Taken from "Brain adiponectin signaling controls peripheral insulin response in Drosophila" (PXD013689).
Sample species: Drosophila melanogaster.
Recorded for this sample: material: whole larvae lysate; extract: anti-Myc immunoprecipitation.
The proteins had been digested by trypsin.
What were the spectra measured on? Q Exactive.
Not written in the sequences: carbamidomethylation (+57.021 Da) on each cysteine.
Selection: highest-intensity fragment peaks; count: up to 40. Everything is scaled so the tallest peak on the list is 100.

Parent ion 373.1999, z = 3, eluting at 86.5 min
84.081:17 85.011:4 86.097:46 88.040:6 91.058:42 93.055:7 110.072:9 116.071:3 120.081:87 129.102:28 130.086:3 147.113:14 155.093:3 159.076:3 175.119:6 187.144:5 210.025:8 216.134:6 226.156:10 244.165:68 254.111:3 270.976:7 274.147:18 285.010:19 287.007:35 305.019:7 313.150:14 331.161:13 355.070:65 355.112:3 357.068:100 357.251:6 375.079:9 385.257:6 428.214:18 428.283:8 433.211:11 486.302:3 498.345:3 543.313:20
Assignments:
  147.113 y1
  244.165 y2
  357.251 y3
  428.283 y4
  543.313 y5
  216.134 b2
  331.161 b3
  428.214 b4
  129.102 y1-H2O
  130.086 y1-NH3
  226.156 y2-H2O
  313.150 b3-H2O
  84.081 imm K-NH3
  86.097 imm L/I
  88.040 imm D
  120.081 imm F
Best match: SKDPFDALPK
ID confidence: secure, 99%
Mods: none
Calculated mass: 1116.5815 Da
Precursor error: -3.3 ppm
Explained intensity: 49%
Cleavages seen: 8 of 9
From protein: Elongation factor 1-gamma (eEF1gamma, Q9NJH0)
Precursor neutral mass: 1116.578 Da
Residues whose order the peaks leave open: S1-K2